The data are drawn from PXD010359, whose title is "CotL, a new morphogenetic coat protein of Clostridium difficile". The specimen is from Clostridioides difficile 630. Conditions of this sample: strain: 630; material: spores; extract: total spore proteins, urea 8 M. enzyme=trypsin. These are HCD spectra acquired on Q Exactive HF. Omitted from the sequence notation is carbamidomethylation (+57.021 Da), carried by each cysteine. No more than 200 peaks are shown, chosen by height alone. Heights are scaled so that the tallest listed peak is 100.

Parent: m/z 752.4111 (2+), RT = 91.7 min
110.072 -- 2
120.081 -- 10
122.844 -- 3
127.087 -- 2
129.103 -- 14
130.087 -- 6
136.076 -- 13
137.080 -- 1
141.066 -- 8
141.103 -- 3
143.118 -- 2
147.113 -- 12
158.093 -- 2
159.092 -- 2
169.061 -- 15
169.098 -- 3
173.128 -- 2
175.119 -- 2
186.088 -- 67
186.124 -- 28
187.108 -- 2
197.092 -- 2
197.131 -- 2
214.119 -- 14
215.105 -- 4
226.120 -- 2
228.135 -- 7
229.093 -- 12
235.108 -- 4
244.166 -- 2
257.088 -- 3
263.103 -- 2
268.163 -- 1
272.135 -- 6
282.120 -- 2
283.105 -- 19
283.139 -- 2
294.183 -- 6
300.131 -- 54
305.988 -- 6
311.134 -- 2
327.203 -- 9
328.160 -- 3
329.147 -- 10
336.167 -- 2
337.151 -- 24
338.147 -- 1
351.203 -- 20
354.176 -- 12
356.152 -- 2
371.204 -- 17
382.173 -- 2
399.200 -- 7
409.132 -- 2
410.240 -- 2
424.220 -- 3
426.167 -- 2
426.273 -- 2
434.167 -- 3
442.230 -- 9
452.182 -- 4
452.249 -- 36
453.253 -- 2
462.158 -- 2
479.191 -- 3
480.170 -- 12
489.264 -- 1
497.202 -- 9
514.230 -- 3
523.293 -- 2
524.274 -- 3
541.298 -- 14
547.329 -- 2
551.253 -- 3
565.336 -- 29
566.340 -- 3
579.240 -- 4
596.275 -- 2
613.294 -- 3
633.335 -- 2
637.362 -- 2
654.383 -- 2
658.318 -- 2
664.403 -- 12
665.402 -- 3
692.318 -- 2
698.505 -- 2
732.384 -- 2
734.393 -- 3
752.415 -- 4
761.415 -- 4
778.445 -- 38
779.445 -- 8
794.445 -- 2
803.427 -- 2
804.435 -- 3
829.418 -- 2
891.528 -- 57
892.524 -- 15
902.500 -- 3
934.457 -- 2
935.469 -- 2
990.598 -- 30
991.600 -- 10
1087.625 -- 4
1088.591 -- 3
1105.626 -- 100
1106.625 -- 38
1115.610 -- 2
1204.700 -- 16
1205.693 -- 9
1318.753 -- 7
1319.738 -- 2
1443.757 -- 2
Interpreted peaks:
immonium F: 120.081
y1-H2O: 129.103
y1-NH3: 130.087
y1: 147.113
a2: 158.093
b2-NH3: 169.061
b2: 186.088
internal NV-CO: 186.124
internal NV: 214.119
internal LN: 228.135
internal NN: 229.093
a3: 272.135
b3-H2O: 282.120
b3-NH3: 283.105
y2: 294.183
b3: 300.131
internal VLN: 327.203
internal NNV: 328.160
internal NVD: 329.147
y3: 351.203
a4: 371.204
b4-NH3: 382.173
b4: 399.200
internal VLNV: 426.273
internal DVLN: 442.230
y4: 452.249
y4 isotope: 453.253
b5-NH3: 497.202
b5: 514.230
y5-H2O: 547.329
y5: 565.336
y5 isotope: 566.340
b6-NH3: 596.275
b6: 613.294
y6: 664.403
y6 isotope: 665.402
precursor++: 752.415
y7-NH3: 761.415
y7: 778.445
y7 isotope: 779.445
y8: 891.528
y8 isotope: 892.524
y9: 990.598
y9 isotope: 991.600
y10-H2O: 1087.625
y10-NH3: 1088.591
y10: 1105.626
y10 isotope: 1106.625
y11: 1204.700
y11 isotope: 1205.693
y12: 1318.753
Best hit: ANNVDVLNVLTGFK
Certainty: confident, 99%
Close rivals: n/a
Molecular formula: C67H110N18O21
Calculated mass: 1502.8093 Da
Error: -1.1 ppm
Explained intensity: 79%
Cleavages seen: 12 of 13
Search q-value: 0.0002
Source protein: Phosphoglucomutase (pgm, Q186D0)
Taxon: Clostridioides difficile